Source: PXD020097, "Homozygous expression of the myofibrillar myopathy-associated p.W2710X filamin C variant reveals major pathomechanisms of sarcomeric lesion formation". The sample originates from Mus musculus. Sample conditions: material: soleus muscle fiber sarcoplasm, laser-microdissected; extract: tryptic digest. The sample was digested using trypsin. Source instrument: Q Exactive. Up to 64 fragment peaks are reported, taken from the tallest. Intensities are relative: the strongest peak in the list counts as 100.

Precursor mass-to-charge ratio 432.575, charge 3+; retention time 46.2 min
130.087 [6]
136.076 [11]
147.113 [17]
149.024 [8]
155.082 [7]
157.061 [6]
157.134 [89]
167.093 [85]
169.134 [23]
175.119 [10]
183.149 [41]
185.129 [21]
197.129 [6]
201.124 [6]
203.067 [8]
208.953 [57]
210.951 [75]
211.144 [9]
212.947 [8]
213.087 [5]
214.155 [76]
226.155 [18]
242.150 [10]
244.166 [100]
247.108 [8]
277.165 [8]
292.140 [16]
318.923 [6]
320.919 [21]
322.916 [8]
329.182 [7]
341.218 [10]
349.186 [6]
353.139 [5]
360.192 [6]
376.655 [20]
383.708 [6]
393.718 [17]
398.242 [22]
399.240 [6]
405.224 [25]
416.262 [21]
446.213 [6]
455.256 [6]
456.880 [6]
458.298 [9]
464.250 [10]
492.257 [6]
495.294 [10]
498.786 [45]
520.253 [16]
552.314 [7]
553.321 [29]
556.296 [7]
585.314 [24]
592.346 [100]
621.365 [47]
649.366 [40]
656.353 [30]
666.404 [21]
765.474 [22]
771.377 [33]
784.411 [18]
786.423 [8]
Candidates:
- ALDPLH[Carbamidomethyl]PPGPPK 70%
Identified fragments: {"y1 +K": 147.113, "y2 +P": 244.166, "y3 +P": 341.218, "y4 +G": 398.242, "y5 +P": 495.294, "y6 +P": 592.346, "y7 +H[Carbamidomethyl]": 786.423, "y7^2+": 393.718, "y9^2+ +PL": 498.786, "y10^2+ +D": 556.296, "b2 +AL": 185.129, "y1-17": 130.087, "y2-18": 226.155, "a2": 157.134, "int(PPGP)": 349.186, "int(PLH[Carbamidomethyl])": 405.224, "int(H[Carbamidomethyl]PPG)": 446.213, "int(DPLH[Carbamidomethyl])": 520.253, "int(PLH[Carbamidomethyl]PPG)": 656.353}